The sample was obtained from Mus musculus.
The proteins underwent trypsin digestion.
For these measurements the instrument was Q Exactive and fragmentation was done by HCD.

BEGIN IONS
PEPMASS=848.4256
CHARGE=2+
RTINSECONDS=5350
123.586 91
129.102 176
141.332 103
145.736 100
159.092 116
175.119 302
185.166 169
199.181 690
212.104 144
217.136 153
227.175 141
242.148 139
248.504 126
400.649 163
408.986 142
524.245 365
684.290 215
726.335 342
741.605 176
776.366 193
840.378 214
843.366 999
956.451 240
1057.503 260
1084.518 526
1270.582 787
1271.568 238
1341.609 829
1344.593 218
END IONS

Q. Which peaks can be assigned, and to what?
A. y1 175.119, a2 199.181, b2 227.175, y4 524.245, y13-H2O++ 726.335, y7 843.366, y8 956.451, y9 1084.518, y11 1270.582, y12 1341.609

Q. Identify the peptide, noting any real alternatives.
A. LIQAGEQLGFDYGER (prob. 99%)